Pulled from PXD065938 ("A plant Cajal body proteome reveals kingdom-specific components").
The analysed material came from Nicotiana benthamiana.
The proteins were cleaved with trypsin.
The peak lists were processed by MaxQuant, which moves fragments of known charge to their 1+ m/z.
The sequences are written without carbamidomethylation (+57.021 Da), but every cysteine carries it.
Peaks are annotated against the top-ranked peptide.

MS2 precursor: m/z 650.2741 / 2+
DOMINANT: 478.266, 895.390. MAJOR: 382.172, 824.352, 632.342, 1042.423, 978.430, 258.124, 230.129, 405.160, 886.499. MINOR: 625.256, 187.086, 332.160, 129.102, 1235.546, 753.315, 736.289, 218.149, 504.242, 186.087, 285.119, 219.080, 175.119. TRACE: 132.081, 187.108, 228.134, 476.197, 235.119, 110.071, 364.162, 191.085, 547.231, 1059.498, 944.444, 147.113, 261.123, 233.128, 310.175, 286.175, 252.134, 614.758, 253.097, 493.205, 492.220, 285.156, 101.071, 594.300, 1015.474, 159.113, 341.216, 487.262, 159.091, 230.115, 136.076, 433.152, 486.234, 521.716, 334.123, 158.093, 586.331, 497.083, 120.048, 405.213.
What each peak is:
- y8, 895.390
- y3, 382.172
- y7, 824.352
- y9, 1042.423
- y9-CH4SO, 978.430
- b2, 258.124
- a2, 230.129
- b3, 405.160
- y5, 625.256
- y6, 753.315
- y6-NH3, 736.289
- y2, 285.119
- int. M(ox)A, 219.080
- b4, 476.197
- int. PH, 235.119
- immonium H, 110.071
- y3-H2O, 364.162
- int. M(ox)A-CO, 191.085
- b5, 547.231
- y10^2, 614.758
- y4-NH3, 493.205
- y4-H2O, 492.220
- immonium Q, 101.071
- immonium W, 159.091
- y9^2, 521.716
- int. WM(ox), 334.123
Leading candidate: AWM(ox)AAQDQPHE
Assignment confidence: 99%
Other possibilities: n/a
Mods: oxidation on M3
Elemental formula: C55H78N16O19S
Mass error: -1.0 ppm
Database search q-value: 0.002
Neutral mass: 1298.534 Da
Specificity: one end was not made by the enzyme
Residues the ladder does not order: D7-Q8, H10-E11